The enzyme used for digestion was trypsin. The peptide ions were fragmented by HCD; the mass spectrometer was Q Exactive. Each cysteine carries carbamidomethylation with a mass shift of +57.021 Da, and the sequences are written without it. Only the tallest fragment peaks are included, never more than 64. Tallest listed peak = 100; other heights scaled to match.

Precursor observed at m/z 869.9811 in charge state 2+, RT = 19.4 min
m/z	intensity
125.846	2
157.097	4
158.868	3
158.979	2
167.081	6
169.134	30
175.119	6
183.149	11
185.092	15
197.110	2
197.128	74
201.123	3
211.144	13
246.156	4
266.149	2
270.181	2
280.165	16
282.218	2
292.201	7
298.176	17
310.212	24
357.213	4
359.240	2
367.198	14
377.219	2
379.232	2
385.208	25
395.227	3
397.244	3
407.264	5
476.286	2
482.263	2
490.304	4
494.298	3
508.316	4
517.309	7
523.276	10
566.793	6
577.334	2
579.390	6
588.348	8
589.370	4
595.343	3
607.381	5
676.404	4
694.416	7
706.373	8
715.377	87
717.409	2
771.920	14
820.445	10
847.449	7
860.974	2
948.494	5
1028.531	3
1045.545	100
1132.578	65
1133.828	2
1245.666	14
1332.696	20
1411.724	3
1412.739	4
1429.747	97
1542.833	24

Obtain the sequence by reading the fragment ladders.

The neutral mass is 1737.948 Da for the 2+ precursor at m/z 869.9811.

In the y series, reading runs from the C-terminus and begins at water plus a proton (19.018):
y1 175.119: +156.101 = R
y2 246.156: +71.037 = A
y3 359.240: +113.084 = L/I
y5 517.309: +158.069 = a gap, perhaps A + S, or G + T
y6 588.348: +71.039 = A
y8 847.449: +259.101 = a gap, perhaps C(+57.02) + V, or M + Q
y9 948.494: +101.045 = T
y10 1045.545: +97.051 = P
y11 1132.578: +87.033 = S
y12 1245.666: +113.088 = L/I
y13 1332.696: +87.030 = S
y14 1429.747: +97.051 = P
y15 1542.833: +113.086 = L/I
MH+ minus the last y ion: 196.12 = a gap, perhaps P + V

b series, N-terminal residue first, counted from a proton (1.007):
b2 197.128: +196.121 = a gap, perhaps P + V
b3 310.212: +113.084 = L/I
b4 407.264: +97.052 = P
b5 494.298: +87.034 = S
b6 607.381: +113.083 = L/I
b7 694.416: +87.035 = S

Reading, N- to C-terminus: [196.121 Da]LPSLSPT[259.101 Da]A[158.069 Da]LAR (unresolved stretches are given as masses). Read L as L or I.

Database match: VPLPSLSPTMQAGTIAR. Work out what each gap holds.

196.121 = VP (calculated 196.121)
259.101 = MQ (calculated 259.099)
158.069 = GT (calculated 158.069)
Total: 1737.945 Da calculated, 1737.948 Da from the precursor.

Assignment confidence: 99%
Fragment ions: 157.097 (int(PS-CO)) | 167.081 (int(PS-H2O)) | 169.134 (a(2)) | 175.119 (y(1)) | 183.149 (int(PL-CO)) | 185.092 (int(PS)) | 197.128 (b(2)) | 201.123 (int(SL)) | 211.144 (int(PL)) | 246.156 (y(2)) | 280.165 (int(LPS-H2O)) | 282.218 (a(3)) | 292.201 (b(3)-H2O) | 298.176 (int(LPS)) | 310.212 (b(3)) | 359.240 (y(3)) | 385.208 (int(PSLS)) | 395.227 (int(PLPS)) | 407.264 (b(4)) | 476.286 (b(5)-H2O) | 482.263 (int(PSLSP)) | 494.298 (b(5)) | 508.316 (int(PLPSL)) | 517.309 (y(5)) | 523.276 (y(10)(2+)) | 566.793 (y(11)(2+)) | 579.390 (a(6)) | 588.348 (y(6)) | 589.370 (b(6)-H2O) | 595.343 (int(PLPSLS)) | 607.381 (b(6)) | 676.404 (b(7)-H2O) | 694.416 (b(7)) | 706.373 (y(14)-H2O(2+)) | 715.377 (y(14)(2+)) | 771.920 (y(15)(2+)) | 820.445 (y(16)(2+)) | 847.449 (y(8)) | 860.974 (precursor-H2O(2+)) | 948.494 (y(9)) | 1045.545 (y(10)) | 1132.578 (y(11)) | 1245.666 (y(12)) | 1332.696 (y(13)) | 1411.724 (y(14)-H2O) | 1412.739 (y(14)-H2O M+1) | 1429.747 (y(14)) | 1542.833 (y(15))